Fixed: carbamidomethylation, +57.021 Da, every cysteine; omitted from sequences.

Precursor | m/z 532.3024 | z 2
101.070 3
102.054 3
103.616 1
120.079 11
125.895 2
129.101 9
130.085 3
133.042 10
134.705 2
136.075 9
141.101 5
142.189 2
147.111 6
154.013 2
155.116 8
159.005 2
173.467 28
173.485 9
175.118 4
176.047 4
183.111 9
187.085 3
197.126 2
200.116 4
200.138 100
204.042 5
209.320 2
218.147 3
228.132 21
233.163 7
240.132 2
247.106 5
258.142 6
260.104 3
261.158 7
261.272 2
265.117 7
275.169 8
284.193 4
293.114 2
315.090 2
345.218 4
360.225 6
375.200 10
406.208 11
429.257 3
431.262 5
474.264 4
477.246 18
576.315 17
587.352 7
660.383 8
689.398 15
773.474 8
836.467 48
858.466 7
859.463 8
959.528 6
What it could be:
1) NIFLVAMQK, probability 0.99
Calculated mass: 1062.5896 Da | Mass error: +0.6 ppm | Cleavages seen: 7 of 8 | Precursor neutral mass: 1062.590 Da | Stretches of unproven order: N1-I2
Peak labels: imm. Q at 101.070 | imm. F at 120.079 | y1-H2O at 129.101 | y1-NH3 at 130.085 | y1 at 147.111 | a2 at 200.138 | b2 at 228.132 | internal IF-CO at 233.163 | y2-NH3 at 258.142 | internal MQ at 260.104 | internal IF at 261.158 | y2 at 275.169 | internal LVA at 284.193 | internal FLV at 360.225 | b3 at 375.200 | y3 at 406.208 | internal FLVA at 431.262 | y4 at 477.246 | y5 at 576.315 | b5 at 587.352 | y6 at 689.398 | y7 at 836.467

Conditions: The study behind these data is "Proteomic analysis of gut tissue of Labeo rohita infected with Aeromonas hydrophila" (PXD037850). Species of origin: Labeo rohita. Sample conditions: material: intestine tissue; treatment: vehicle (PBS injection); time: 48 hours post infection. Protease for the digest: trypsin. Run on Orbitrap Fusion, fragmented with HCD.